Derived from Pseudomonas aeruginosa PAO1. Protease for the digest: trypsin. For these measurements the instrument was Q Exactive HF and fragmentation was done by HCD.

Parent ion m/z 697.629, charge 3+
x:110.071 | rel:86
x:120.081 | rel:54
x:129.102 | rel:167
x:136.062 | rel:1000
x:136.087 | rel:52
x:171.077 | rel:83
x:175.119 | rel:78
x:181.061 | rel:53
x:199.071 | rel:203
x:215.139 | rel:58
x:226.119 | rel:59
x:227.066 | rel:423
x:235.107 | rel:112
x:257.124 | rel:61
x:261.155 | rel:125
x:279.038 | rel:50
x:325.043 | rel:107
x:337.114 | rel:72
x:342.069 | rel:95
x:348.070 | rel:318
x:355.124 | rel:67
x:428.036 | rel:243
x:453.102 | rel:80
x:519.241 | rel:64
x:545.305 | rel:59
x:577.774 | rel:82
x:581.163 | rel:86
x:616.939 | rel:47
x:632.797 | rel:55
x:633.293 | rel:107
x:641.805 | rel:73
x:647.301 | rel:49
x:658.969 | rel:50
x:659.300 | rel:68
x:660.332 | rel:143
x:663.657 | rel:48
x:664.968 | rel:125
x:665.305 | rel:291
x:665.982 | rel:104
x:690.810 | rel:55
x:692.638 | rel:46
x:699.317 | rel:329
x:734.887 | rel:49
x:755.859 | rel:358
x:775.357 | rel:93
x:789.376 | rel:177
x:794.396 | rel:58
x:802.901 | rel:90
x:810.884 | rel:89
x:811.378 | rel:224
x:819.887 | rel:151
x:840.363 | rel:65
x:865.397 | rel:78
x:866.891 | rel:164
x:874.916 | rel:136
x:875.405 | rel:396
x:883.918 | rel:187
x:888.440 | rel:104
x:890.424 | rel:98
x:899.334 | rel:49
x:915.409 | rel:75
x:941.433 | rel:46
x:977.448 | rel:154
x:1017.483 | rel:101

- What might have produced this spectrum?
  (+42.01)-S(+79.97)DQQLDQHELQQEENK, probability 99%

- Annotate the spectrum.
  110.071  imm H
129.102  y1-H2O
227.066  b2-H3PO4
257.124  internal-QQ
261.155  y2
325.043  b2
355.124  b3-H3PO4
453.102  b3
519.241  y4
577.774  y9^2+
581.163  b4
632.797  y10-H2O^2+
633.293  y10-NH3^2+
641.805  y10^2+
647.301  y5
664.968  precursor-H3PO4^3+
665.305  precursor-H3PO4^3+ iso1
690.810  y11-NH3^2+
699.317  y11^2+
755.859  y12^2+
775.357  y6
810.884  y13-H2O^2+
811.378  y13-NH3^2+
819.887  y13^2+
874.916  y14-H2O^2+
875.405  y14-NH3^2+
883.918  y14^2+
888.440  y7
941.433  y15^2+
1017.483  y8

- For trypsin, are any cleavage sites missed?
  Missed cleavages: none.

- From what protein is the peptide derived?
  Lysine--tRNA ligase (lysS, Q9HXU0), residues 2 to 17.

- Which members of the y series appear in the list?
  y2, y4, y5, y6, y7, y8, y9, y10, y11, y12, y13, y14 and y15.

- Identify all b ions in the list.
  b2, b3 and b4.